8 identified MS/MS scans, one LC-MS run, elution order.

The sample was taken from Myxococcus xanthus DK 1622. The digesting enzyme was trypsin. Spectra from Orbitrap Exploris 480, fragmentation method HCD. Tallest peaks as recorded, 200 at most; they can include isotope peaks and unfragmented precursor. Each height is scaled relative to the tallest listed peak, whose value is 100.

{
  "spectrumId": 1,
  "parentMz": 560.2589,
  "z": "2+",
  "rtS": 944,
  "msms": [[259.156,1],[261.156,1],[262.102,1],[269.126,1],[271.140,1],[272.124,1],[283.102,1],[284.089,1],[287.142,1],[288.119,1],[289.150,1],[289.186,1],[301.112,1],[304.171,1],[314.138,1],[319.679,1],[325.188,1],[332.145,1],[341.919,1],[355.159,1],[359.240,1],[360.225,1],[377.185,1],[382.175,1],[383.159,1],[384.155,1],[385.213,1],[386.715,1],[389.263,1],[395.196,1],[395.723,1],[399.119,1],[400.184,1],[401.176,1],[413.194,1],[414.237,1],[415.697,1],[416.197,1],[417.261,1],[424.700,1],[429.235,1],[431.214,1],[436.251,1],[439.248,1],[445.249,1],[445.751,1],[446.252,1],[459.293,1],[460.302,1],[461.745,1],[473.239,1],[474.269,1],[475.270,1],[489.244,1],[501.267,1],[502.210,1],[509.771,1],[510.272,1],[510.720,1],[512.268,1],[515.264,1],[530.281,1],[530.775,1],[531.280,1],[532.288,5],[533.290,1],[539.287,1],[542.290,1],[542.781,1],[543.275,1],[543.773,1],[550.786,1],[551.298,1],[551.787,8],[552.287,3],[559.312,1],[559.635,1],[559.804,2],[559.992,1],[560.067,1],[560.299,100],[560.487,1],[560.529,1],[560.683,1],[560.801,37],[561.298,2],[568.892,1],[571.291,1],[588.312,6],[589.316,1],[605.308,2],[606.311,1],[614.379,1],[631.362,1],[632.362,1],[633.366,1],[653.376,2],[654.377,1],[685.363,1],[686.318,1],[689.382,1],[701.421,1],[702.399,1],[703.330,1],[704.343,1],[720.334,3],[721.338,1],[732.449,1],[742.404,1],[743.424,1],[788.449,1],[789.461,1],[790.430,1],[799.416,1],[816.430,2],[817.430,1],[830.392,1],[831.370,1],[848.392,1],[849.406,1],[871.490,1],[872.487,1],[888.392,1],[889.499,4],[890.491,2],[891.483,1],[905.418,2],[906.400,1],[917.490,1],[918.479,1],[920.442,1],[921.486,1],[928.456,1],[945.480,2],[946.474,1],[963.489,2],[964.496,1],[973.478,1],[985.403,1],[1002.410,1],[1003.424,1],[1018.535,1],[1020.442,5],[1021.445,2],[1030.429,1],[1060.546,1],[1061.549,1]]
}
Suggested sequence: VN[Deamidated]GQDMDLAR
Estimated confidence: 99%
Mods: deamidation on N2; Precursor error: +0.6 ppm; Intensity explained: 10%; Organism: Myxococcus xanthus; Precursor neutral mass: 1118.503 Da
Assignments:
1020.442 → y9
720.334 → y6
905.418 → y8
1021.445 → y9+i
605.308 → y5
474.269 → y4
359.240 → y3
848.392 → y7
721.338 → y6+i
1003.424 → y9-NH3
301.112 → internal N[Deamidated]GQ
510.720 → y9^2
415.697 → y7-H2O^2
502.210 → y9-NH3^2
606.311 → y5+i
831.370 → y7-NH3
888.392 → y8-NH3
475.270 → y4+i
416.197 → y7-H2O^2+i
424.700 → y7^2
272.124 → b3
400.184 → b4
382.175 → b4-H2O
383.159 → b4-NH3

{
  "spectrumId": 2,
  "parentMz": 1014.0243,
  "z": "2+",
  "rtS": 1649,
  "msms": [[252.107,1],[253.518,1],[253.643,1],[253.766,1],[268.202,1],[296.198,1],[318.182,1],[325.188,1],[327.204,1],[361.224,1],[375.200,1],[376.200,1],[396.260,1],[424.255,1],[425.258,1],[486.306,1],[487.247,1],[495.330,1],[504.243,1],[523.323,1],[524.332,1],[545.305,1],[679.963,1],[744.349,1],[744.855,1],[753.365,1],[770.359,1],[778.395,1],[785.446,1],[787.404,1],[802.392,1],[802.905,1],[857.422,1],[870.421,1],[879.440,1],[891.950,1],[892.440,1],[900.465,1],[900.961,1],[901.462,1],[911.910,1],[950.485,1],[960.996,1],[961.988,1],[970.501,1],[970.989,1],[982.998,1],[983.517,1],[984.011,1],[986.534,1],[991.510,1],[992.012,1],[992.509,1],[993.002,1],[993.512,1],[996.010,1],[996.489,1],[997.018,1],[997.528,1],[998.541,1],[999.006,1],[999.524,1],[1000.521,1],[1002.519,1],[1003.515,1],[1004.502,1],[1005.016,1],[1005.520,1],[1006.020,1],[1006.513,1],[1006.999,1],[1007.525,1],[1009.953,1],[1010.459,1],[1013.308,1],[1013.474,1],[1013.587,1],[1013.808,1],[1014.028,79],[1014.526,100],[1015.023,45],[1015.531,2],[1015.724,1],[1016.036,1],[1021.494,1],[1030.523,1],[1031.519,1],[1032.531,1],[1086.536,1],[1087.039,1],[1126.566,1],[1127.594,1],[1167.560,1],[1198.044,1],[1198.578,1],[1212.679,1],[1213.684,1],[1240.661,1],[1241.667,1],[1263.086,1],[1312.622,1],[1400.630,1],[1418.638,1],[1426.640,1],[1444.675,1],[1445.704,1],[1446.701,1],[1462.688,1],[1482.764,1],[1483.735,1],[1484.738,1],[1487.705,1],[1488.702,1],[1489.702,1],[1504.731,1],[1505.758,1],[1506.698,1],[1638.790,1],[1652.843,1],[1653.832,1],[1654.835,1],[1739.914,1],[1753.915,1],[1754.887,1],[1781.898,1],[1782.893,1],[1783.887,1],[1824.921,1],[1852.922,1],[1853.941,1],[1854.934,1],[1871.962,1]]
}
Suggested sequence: AGVPVVPGTTEPIPSVEEAR plus a sodium ion in place of a proton (+21.982 Da), site not determined
Estimated confidence: 90%
Organism: Myxococcus xanthus; Precursor neutral mass: 2026.034 Da
Assignments:
1014.526 → p^2+i
1014.028 → p^2
1015.023 → p^2+2i
1015.531 → p^2+3i
1005.520 → p-NH3^2
1782.893 → b18+i
1781.898 → b18
1005.016 → p-H2O^2
997.528 → y9
375.200 → y3
1006.020 → p-NH3^2+i
1030.523 → b11
1487.705 → y14-NH3
424.255 → b5
900.465 → y8
1652.843 → b17
1006.513 → p-NH3^2+2i
523.323 → b6
1488.702 → y14-NH3+i
1783.887 → b18+2i
296.198 → internal VPV
1853.941 → b19+i
1031.519 → b11+i
1852.922 → b19
495.330 → a6
901.462 → y8+i
1504.731 → y14
787.404 → y7
1240.661 → b13
396.260 → a5
1002.519 → a11
891.950 → y17-NH3^2
1003.515 → a11+i
504.243 → y4
802.392 → y15^2
1489.702 → y14-NH3+2i
325.188 → b4
1854.934 → b19+2i
1241.667 → b13+i
1127.594 → b12
1032.531 → b11+2i
744.349 → y14-NH3^2
376.200 → y3+i
744.855 → y14-NH3^2+i
770.359 → y7-NH3
425.258 → b5+i

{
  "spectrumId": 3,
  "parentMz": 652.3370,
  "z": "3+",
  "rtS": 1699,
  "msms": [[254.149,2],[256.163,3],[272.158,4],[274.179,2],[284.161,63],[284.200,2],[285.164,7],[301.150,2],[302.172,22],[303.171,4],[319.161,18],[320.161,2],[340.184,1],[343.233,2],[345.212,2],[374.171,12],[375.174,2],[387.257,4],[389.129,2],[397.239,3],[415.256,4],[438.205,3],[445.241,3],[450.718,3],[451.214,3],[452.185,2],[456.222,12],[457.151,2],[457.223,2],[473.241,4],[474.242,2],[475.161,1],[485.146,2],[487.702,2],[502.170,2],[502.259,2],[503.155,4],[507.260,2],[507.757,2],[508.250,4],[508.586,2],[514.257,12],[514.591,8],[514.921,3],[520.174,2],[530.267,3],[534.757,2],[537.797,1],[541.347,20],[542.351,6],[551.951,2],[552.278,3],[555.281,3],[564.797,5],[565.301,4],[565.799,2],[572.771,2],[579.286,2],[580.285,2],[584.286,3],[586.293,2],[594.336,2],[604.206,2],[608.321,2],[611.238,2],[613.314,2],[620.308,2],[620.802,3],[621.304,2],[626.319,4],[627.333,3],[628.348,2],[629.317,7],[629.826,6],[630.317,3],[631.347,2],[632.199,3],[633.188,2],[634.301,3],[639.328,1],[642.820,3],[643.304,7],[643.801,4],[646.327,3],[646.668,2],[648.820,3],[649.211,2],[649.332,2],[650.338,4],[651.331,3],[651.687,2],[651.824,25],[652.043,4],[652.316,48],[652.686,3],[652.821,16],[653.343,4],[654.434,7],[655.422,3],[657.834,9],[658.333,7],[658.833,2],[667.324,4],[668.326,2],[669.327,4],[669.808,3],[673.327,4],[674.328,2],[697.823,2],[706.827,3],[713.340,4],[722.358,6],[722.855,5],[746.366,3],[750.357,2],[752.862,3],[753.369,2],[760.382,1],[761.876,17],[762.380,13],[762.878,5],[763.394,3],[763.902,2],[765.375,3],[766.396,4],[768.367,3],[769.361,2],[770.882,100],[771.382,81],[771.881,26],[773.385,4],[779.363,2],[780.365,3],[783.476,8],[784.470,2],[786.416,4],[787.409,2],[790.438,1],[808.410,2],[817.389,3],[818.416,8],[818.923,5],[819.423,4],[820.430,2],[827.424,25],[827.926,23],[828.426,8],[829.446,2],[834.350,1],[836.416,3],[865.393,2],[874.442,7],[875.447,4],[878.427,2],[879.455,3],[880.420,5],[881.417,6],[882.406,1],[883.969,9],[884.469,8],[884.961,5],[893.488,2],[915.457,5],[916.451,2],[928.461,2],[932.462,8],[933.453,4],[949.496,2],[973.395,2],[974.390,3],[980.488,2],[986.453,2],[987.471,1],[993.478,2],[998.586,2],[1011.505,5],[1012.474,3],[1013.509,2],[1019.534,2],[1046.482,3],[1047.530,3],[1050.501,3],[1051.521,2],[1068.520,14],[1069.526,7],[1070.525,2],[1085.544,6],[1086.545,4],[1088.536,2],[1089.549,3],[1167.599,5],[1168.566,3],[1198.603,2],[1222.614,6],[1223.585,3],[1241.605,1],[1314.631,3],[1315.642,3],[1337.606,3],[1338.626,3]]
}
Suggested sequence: STILPEFVGHTFAVHN[Deamidated]GK
Estimated confidence: 95%
Mods: deamidation on N16; Precursor error: -2.9 ppm; Intensity explained: 53%; Organism: Myxococcus xanthus; Precursor neutral mass: 1953.989 Da
Assignments:
770.882 → y14^2
771.382 → y14^2+i
284.161 → b3-H2O
771.881 → y14^2+2i
827.424 → y15^2
827.926 → y15^2+i
302.172 → b3
319.161 → y3
761.876 → y14-H2O^2
1068.520 → y10
762.380 → y14-H2O^2+i
456.222 → y4
374.171 → internal PEF
883.969 → y16^2
657.834 → y12^2
818.416 → y15-H2O^2
828.426 → y15^2+2i
884.469 → y16^2+i
658.333 → y12^2+i
874.442 → y8
1069.526 → y10+i
285.164 → b3-H2O+i
722.358 → y13^2
1167.599 → y11
1011.505 → y9
722.855 → y13^2+i
818.923 → y15-H2O^2+i
762.878 → y14-H2O^2+2i
473.241 → internal PEFV
667.324 → internal PEFVGH
415.256 → b4
875.447 → y8+i
819.423 → y15-H2O^2+2i
626.319 → y6
713.340 → y13-H2O^2
387.257 → a4
773.385 → y7
555.281 → y5
646.327 → p-H2O^3
1050.501 → y10-H2O
648.820 → y12-H2O^2
397.239 → b4-H2O
534.757 → y10^2
649.332 → y12-NH3^2
375.174 → internal PEF+i
457.223 → internal HTFA
320.161 → internal TFA
551.951 → y15^3
993.478 → y9-H2O
1070.525 → y10+2i
474.242 → internal PEFV+i
274.179 → a3
658.833 → y12^2+2i
301.150 → y3-H2O
668.326 → internal PEFVGH+i

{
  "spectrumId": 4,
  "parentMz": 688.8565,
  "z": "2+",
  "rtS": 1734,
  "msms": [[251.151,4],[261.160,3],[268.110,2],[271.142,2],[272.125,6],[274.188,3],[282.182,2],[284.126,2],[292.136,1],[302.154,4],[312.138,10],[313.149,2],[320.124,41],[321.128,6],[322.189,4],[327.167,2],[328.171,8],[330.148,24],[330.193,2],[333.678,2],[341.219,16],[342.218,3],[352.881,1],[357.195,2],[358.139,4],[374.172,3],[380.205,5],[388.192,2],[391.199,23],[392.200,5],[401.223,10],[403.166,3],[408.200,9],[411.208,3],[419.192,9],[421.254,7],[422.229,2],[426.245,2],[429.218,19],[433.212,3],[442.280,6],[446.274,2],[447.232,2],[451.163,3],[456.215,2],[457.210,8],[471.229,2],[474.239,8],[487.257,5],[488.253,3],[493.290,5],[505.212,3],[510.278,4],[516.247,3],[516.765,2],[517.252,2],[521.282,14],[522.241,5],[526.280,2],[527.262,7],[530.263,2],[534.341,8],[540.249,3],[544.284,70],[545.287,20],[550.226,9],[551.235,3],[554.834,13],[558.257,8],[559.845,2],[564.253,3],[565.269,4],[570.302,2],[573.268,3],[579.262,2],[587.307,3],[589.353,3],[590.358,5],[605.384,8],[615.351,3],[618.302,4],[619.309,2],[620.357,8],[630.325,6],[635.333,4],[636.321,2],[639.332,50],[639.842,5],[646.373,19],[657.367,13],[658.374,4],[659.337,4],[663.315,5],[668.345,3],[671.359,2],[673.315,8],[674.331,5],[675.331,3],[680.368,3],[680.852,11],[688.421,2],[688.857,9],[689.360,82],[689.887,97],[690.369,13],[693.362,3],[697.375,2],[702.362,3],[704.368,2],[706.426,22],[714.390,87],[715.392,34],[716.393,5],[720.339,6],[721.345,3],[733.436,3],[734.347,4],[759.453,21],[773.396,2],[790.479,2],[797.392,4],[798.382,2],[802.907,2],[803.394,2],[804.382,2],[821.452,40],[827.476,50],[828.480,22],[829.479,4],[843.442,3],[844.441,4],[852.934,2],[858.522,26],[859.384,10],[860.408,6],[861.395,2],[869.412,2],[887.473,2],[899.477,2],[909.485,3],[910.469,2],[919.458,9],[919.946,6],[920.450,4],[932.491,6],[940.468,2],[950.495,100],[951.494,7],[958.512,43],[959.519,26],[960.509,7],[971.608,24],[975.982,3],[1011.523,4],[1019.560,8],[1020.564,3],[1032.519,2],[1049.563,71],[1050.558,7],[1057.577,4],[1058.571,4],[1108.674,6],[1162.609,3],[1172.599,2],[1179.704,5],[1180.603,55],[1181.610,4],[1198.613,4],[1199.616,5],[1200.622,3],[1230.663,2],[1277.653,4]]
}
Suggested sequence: FGDVMLGIPSGGAR
Estimated confidence: 85%
Mods: none; Precursor error: +4.8 ppm; Intensity explained: 32%; Precursor neutral mass: 1375.698 Da; Cleavage: one end was not made by the enzyme
Assignments:
714.390 → y8
544.284 → y6
827.476 → y9
958.512 → y10
320.124 → b3
715.392 → y8+i
959.519 → y10+i
391.199 → a4
828.480 → y9+i
545.287 → y6+i
429.218 → y5-H2O
657.367 → y7
401.223 → internal VMLG
688.857 → p^2
419.192 → b4
550.226 → b5
527.262 → y6-NH3
321.128 → b3+i
720.339 → b7
272.125 → internal GDV
716.393 → y8+2i
522.241 → a5
392.200 → a4+i
663.315 → b6
829.479 → y9+2i
658.374 → y7+i
302.154 → internal MLG
1057.577 → y11
403.166 → internal GDVM
721.345 → b7+i
447.232 → y5
1172.599 → y12

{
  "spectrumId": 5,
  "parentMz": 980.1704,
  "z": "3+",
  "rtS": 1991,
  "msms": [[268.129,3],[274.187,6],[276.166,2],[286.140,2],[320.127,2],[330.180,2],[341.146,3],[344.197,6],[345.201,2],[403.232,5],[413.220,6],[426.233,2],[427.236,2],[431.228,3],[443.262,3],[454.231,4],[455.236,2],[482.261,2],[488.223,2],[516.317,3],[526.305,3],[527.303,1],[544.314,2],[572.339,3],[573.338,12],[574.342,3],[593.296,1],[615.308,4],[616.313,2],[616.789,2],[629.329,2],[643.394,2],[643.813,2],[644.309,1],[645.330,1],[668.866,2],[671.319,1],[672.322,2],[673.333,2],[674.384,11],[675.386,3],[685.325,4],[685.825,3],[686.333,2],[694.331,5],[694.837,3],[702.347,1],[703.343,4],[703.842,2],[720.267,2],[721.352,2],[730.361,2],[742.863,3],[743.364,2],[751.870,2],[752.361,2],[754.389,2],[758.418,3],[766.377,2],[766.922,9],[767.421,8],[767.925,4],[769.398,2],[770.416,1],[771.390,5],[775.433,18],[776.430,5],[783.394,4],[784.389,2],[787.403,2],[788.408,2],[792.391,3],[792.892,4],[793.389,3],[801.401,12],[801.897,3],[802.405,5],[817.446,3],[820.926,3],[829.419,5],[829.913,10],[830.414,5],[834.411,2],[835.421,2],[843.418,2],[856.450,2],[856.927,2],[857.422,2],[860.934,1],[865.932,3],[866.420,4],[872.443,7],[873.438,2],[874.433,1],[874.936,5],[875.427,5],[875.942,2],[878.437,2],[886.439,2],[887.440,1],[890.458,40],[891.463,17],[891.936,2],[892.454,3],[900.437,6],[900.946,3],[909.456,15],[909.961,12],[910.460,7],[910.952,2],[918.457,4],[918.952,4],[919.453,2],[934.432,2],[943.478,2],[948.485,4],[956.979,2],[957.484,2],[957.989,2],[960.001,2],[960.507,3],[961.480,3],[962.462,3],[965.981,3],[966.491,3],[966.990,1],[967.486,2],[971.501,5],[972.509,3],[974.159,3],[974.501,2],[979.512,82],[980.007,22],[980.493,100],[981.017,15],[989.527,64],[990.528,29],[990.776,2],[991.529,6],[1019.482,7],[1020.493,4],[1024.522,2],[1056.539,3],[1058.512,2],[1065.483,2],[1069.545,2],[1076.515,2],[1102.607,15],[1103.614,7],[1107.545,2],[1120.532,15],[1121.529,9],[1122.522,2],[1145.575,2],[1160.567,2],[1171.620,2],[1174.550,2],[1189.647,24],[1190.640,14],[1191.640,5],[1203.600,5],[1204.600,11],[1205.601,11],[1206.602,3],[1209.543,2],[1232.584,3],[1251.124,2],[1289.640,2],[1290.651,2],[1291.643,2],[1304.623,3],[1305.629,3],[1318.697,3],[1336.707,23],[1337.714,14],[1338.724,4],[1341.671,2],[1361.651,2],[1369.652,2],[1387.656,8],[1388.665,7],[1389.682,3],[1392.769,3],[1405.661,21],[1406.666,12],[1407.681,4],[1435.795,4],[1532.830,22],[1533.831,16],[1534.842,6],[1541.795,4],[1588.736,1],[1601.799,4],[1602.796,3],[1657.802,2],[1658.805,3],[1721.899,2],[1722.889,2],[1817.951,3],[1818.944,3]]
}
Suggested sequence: TKNVGDSVAM[Oxidation]TPSTPVFSIVDTTGLEVR at M+1
Estimated confidence: 99%
Mods: oxidation on M10; Intensity explained: 61%; Organism: Myxococcus xanthus; Precursor neutral mass: 2937.489 Da (M+1 peak)
Assignments:
989.527 → y9
890.458 → y8
990.528 → y9+i
1189.647 → y11
1336.707 → y12
1532.830 → y14
1405.661 → b14
775.433 → y7
891.463 → y8+i
1533.831 → y14+i
909.456 → b18-H2O^2
1120.532 → b11
1102.607 → y10
1190.640 → y11+i
1337.714 → y12+i
573.338 → y5
1406.666 → b14+i
801.401 → b8
909.961 → b18-H2O^2+i
674.384 → y6
766.922 → y14^2
1121.529 → b11+i
767.421 → y14^2+i
1387.656 → b14-H2O
1019.482 → b10
1388.665 → b14-H2O+i
910.460 → b18-H2O^2+2i
1103.614 → y10+i
872.443 → b9
274.187 → y2
344.197 → b3
991.529 → y9+2i
1534.842 → y14+2i
776.430 → y7+i
694.331 → b14-H2O^2
874.936 → b17^2
802.405 → b8+i
971.501 → y9-H2O
1191.640 → y11+2i
403.232 → y3
685.325 → b7-NH3
866.420 → b17-NH3^2
918.952 → b18^2+i
918.457 → b18^2
783.394 → b8-H2O
1407.681 → b14+2i
1338.724 → y12+2i
1020.493 → b10+i
1435.795 → y13
792.892 → b16-NH3^2
1601.799 → b16
703.343 → b14^2
615.308 → b6
767.925 → y14^2+2i
431.228 → internal PVFS
574.342 → y5+i
966.491 → b19-H2O^2+i
1817.951 → y17
1305.629 → b13+i
1304.623 → b13
1602.796 → b16+i
1818.944 → y17+i
268.129 → internal TPS-H2O
792.391 → b16-H2O^2
965.981 → b19-H2O^2
742.863 → b15-H2O^2
758.418 → y7-NH3
817.446 → y15^2
694.837 → b14-H2O^2+i
675.386 → y6+i
974.159 → p-NH3^3
443.262 → b4
1056.539 → b11-CH4SO
865.932 → b17-H2O^2
972.509 → y9-H2O+i
960.507 → y18^2+i
793.389 → b16-NH3^2+i
516.317 → y4
1318.697 → y12-H2O
629.329 → internal PSTPVF
482.261 → internal PSTPV
320.127 → internal AM[Oxidation]T
1171.620 → y11-H2O
743.364 → b15-H2O^2+i
686.333 → b7-NH3+i
974.501 → p-NH3^3+i
1174.550 → b23-NH3^2
1341.671 → b14-CH4SO
703.842 → b14^2+i
751.870 → b15^2
960.001 → y18^2
426.233 → b4-NH3
668.866 → y12^2
1024.522 → b20^2
919.453 → b18^2+2i
544.314 → internal PVFSI
345.201 → b3+i
286.140 → internal TPS
967.486 → b19-H2O^2+3i
643.813 → b13-H2O^2
616.313 → b6+i
702.347 → b7
966.990 → b19-H2O^2+2i
644.309 → b13-H2O^2+i

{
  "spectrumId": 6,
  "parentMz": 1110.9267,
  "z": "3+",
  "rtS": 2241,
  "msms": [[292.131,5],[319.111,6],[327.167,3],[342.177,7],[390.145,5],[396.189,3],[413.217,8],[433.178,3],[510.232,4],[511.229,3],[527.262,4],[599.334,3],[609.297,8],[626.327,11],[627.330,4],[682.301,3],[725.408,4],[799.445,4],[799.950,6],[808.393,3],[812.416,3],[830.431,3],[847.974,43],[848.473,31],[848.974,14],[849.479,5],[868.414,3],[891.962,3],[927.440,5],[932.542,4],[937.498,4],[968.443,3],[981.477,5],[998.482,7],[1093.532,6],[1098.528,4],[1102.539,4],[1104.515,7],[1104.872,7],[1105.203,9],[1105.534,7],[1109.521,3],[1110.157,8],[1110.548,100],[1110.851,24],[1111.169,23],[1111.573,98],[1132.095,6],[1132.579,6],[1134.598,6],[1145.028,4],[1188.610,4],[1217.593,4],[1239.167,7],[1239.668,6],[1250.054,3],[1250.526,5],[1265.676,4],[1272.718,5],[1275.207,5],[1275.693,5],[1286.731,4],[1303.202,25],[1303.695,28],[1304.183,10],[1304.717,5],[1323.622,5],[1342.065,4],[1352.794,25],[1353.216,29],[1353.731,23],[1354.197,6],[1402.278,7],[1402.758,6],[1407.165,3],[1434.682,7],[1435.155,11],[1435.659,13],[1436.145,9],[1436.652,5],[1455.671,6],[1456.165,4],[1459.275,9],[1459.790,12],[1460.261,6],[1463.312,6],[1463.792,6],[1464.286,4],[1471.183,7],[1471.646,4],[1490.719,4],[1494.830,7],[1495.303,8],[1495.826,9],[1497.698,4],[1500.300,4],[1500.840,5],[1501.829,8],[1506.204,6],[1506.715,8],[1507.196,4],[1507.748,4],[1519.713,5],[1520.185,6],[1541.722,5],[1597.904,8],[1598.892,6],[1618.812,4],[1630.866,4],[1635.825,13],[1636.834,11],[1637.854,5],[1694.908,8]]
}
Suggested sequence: NVQANVVGATIFLEGSVESQQDLQKAELITK at M+1
Estimated confidence: 90%
Mods: none; Intensity explained: 16%; Organism: Myxococcus xanthus; Precursor neutral mass: 3329.758 Da (M+1 peak)
Assignments:
1303.695 → y24^2+i
1303.202 → y24^2
626.327 → b6
1459.275 → y27^2
413.217 → b4
1501.829 → y13
609.297 → b6-NH3
342.177 → b3
1239.167 → y22^2
1494.830 → y28^2
1402.278 → y26^2
1132.095 → y20^2
1239.668 → y22^2+i
627.330 → b6+i
1286.731 → y11
1265.676 → y23-H2O^2
1630.866 → y14
510.232 → b5-NH3
937.498 → y17^2
725.408 → b7
527.262 → b5
396.189 → b4-NH3

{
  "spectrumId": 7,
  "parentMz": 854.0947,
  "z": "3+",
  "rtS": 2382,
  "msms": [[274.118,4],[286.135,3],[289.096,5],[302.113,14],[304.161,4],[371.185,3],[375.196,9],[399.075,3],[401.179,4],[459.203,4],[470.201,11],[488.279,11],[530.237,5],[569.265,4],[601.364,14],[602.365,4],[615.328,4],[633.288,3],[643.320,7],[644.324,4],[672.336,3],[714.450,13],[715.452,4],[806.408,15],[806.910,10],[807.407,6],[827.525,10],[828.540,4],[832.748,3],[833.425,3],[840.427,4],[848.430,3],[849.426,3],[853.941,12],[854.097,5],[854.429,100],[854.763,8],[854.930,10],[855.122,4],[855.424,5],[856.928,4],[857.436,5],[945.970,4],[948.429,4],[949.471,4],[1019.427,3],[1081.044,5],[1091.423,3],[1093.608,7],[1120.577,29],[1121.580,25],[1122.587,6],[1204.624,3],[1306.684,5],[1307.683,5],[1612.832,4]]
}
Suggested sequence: AGC[Carbamidomethyl]AVALGFTPEGGEDEALLILAER at M+1
Estimated confidence: 99%
Mods: carbamidomethylation on C3; Intensity explained: 31%; Organism: Myxococcus xanthus; Precursor neutral mass: 2559.262 Da (M+1 peak)
Assignments:
806.408 → y15^2
601.364 → y5
714.450 → y6
488.279 → y4
806.910 → y15^2+i
827.525 → y7
375.196 → y3
643.320 → b7
807.407 → y15^2+2i
530.237 → b6
857.436 → y16^2+i
289.096 → b3
304.161 → y2
459.203 → b5
602.365 → y5+i
856.928 → y16^2
715.452 → y6+i
615.328 → a7
644.324 → b7+i
848.430 → y16-NH3^2

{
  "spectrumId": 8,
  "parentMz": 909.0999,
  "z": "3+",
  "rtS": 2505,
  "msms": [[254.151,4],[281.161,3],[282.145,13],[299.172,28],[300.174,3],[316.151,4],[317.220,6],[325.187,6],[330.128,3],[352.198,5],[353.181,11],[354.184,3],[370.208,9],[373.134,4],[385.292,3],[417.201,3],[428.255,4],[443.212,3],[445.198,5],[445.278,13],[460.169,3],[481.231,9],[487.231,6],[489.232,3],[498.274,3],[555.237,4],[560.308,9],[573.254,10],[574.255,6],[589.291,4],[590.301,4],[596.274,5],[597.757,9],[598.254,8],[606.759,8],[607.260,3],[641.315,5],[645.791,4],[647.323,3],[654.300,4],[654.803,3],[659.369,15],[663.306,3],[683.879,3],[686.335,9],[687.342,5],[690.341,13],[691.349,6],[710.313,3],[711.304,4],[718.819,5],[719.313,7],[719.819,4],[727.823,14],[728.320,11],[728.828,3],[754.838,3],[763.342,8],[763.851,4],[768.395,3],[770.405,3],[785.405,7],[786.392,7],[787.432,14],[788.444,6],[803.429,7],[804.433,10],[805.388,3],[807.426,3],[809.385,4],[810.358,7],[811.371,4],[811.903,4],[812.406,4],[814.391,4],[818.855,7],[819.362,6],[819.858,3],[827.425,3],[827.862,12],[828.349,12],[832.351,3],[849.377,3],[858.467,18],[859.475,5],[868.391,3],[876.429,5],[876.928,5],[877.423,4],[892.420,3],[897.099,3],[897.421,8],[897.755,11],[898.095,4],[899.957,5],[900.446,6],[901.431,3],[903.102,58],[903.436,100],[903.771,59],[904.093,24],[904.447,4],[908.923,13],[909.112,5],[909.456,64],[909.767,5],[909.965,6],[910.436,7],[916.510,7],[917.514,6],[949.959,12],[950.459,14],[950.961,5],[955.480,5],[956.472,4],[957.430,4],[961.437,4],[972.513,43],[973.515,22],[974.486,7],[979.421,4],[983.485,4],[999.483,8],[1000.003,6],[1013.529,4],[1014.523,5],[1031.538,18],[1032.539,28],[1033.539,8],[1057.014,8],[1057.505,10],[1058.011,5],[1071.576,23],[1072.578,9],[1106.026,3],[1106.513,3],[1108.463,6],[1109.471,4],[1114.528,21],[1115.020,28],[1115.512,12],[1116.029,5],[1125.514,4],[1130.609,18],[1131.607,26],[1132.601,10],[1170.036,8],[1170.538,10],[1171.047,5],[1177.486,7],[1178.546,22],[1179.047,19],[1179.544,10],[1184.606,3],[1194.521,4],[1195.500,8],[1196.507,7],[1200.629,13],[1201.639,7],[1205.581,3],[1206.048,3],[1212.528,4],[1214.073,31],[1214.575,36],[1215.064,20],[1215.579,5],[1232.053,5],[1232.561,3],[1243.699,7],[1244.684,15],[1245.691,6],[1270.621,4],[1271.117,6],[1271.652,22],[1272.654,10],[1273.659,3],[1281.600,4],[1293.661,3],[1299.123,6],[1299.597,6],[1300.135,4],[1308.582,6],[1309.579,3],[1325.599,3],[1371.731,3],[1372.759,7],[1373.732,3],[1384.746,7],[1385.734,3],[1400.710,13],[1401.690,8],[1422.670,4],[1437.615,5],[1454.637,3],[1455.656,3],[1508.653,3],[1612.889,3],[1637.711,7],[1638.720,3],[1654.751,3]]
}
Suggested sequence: QGLAQDDVFESIEAEVNAQVDQAVK with a sodium ion in place of a proton (+21.982 Da); the site is not settled
Estimated confidence: 90%
Organism: Myxococcus xanthus; Precursor neutral mass: 2724.278 Da
Assignments:
903.436 → p-H2O^3+i
903.771 → p-H2O^3+2i
903.102 → p-H2O^3
972.513 → y9
1214.575 → y22^2+i
1214.073 → y22^2
1115.020 → y20^2+i
299.172 → b3
1071.576 → y10
973.515 → y9+i
1271.652 → y12
1178.546 → y21^2
1114.528 → y20^2
1179.047 → y21^2+i
858.467 → y8
659.369 → y6
950.459 → y17^2+i
787.432 → y7
1200.629 → y11
445.278 → y4
282.145 → b3-NH3
1400.710 → y13
949.959 → y17^2
353.181 → b4-NH3
1272.654 → y12+i
1170.538 → y21-NH3^2+i
1179.544 → y21^2+2i
560.308 → y5
1072.578 → y10+i
370.208 → b4
481.231 → b5-NH3
1170.036 → y21-NH3^2
1195.500 → b11-NH3
1057.014 → y19^2
999.483 → y18^2
1196.507 → b11-NH3+i
1637.711 → b15-NH3
1201.639 → y11+i
810.358 → b8-NH3
317.220 → y3
1271.117 → y23^2+i
1299.123 → y24^2
1108.463 → b10-NH3
1308.582 → b12-NH3
876.429 → y16^2
876.928 → y16^2+i
950.961 → y17^2+2i
1437.615 → b13-NH3
596.274 → b6-NH3
352.198 → b4-H2O
859.475 → y8+i
955.480 → y9-NH3
1171.047 → y21-NH3^2+2i
711.304 → b7-NH3
809.385 → b8-H2O
877.423 → y16^2+2i
1194.521 → b11-H2O
1109.471 → b10-NH3+i
1212.528 → b11
957.430 → b9-NH3
428.255 → y4-NH3
1270.621 → y23^2
1638.720 → b15-NH3+i
1106.026 → y20-NH3^2
1309.579 → b12-NH3+i
1654.751 → b15
1508.653 → b14-NH3
498.274 → b5
1454.637 → b13
330.128 → internal DDV
1325.599 → b12
770.405 → y7-NH3
1273.659 → y12+2i
354.184 → b4-NH3+i
300.174 → b3+i
443.212 → internal IEAE
710.313 → b7-H2O
281.161 → b3-H2O